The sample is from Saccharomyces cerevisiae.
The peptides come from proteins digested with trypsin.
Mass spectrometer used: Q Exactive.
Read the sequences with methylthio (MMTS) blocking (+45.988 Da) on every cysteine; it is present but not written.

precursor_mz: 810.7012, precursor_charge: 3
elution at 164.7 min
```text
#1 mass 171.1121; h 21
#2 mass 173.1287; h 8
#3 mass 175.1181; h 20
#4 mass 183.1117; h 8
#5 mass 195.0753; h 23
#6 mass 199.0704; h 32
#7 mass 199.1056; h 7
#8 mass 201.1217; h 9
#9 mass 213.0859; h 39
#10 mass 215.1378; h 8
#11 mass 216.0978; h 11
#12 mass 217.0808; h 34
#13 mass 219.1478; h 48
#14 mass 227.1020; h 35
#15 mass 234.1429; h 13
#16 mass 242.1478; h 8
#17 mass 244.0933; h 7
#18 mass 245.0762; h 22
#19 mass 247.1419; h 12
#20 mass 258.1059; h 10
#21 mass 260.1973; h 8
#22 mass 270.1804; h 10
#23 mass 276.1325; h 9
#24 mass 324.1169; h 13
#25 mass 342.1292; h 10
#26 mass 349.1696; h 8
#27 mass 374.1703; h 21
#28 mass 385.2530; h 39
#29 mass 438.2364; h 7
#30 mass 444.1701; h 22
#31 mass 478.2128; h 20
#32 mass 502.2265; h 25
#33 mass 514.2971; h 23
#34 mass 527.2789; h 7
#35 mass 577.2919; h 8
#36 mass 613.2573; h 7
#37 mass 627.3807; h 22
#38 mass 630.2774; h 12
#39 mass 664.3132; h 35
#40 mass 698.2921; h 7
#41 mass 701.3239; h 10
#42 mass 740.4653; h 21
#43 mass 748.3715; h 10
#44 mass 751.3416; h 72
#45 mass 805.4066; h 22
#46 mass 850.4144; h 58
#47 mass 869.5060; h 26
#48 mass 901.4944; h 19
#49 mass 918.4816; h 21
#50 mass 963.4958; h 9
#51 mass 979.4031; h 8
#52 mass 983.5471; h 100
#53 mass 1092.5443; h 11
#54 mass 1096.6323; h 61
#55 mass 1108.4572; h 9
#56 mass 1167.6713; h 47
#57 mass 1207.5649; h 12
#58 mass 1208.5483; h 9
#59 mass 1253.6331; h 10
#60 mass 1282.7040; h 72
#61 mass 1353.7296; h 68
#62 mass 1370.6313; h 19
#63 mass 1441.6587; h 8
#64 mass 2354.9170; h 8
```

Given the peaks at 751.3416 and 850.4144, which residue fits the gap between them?
The two peaks differ by 99.0728; this matches valine (V), residue mass 99.0684.

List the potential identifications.
[Acetyl]-TSEPEFQQAYDEIVSSVEDSK - very high

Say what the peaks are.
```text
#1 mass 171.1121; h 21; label ?
#2 mass 173.1287; h 8; label ?
#3 mass 175.1181; h 20; label ?
#4 mass 183.1117; h 8; label ?
#5 mass 195.0753; h 23; label ?
#6 mass 199.0704; h 32; label ?
#7 mass 199.1056; h 7; label ?
#8 mass 201.1217; h 9; label ?
#9 mass 213.0859; h 39; label b2-H2O
#10 mass 215.1378; h 8; label ?
#11 mass 216.0978; h 11; label ?
#12 mass 217.0808; h 34; label ?
#13 mass 219.1478; h 48; label ?
#14 mass 227.1020; h 35; label ?
#15 mass 234.1429; h 13; label y2
#16 mass 242.1478; h 8; label ?
#17 mass 244.0933; h 7; label ?
#18 mass 245.0762; h 22; label ?
#19 mass 247.1419; h 12; label ?
#20 mass 258.1059; h 10; label ?
#21 mass 260.1973; h 8; label ?
#22 mass 270.1804; h 10; label ?
#23 mass 276.1325; h 9; label ?
#24 mass 324.1169; h 13; label ?
#25 mass 342.1292; h 10; label b3-H2O
#26 mass 349.1696; h 8; label y3
#27 mass 374.1703; h 21; label int. PEF
#28 mass 385.2530; h 39; label ?
#29 mass 438.2364; h 7; label ?
#30 mass 444.1701; h 22; label ?
#31 mass 478.2128; h 20; label y4
#32 mass 502.2265; h 25; label int. PEFQ
#33 mass 514.2971; h 23; label ?
#34 mass 527.2789; h 7; label ?
#35 mass 577.2919; h 8; label y5
#36 mass 613.2573; h 7; label ?
#37 mass 627.3807; h 22; label ?
#38 mass 630.2774; h 12; label ?
#39 mass 664.3132; h 35; label y6
#40 mass 698.2921; h 7; label ?
#41 mass 701.3239; h 10; label int. PEFQQA
#42 mass 740.4653; h 21; label ?
#43 mass 748.3715; h 10; label ?
#44 mass 751.3416; h 72; label y7
#45 mass 805.4066; h 22; label ?
#46 mass 850.4144; h 58; label y8
#47 mass 869.5060; h 26; label ?
#48 mass 901.4944; h 19; label ?
#49 mass 918.4816; h 21; label ?
#50 mass 963.4958; h 9; label y9
#51 mass 979.4031; h 8; label ?
#52 mass 983.5471; h 100; label ?
#53 mass 1092.5443; h 11; label y10
#54 mass 1096.6323; h 61; label ?
#55 mass 1108.4572; h 9; label ?
#56 mass 1167.6713; h 47; label ?
#57 mass 1207.5649; h 12; label y11
#58 mass 1208.5483; h 9; label ?
#59 mass 1253.6331; h 10; label ?
#60 mass 1282.7040; h 72; label ?
#61 mass 1353.7296; h 68; label ?
#62 mass 1370.6313; h 19; label y12
#63 mass 1441.6587; h 8; label y13
#64 mass 2354.9170; h 8; label ?
```